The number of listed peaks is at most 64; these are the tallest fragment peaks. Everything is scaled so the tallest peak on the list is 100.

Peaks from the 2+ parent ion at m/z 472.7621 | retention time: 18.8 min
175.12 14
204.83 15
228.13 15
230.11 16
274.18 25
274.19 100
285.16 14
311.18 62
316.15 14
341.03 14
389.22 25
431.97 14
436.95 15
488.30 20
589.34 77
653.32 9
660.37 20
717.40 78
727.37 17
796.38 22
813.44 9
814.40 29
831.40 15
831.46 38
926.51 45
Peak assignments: 228.13: b2, 274.19: y2, 285.16: b3, 316.15: internal TVD, 389.22: y3, 653.32: b7-H2O, 660.37: y6, 717.40: y7, 813.44: y8-H2O, 814.40: y8-NH3
Proposed sequence: INGATVDVR
Confidence: confident
Formula: C39H69N13O14; Theoretical neutral mass: 943.5087 Da; Mass error: +1.0 ppm; Share of listed intensity explained: 44%; Bonds covered: 4 of 8; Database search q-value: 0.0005; Protein match: dCTP deaminase (dcd, P63902); Species: Escherichia coli; Stretches of unproven order: I1-N2, A4-V6, V8-R9

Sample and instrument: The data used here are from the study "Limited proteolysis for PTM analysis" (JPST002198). The peptides come from proteins digested with trypsin. Tandem mass spectra were obtained on TripleTOF 5600.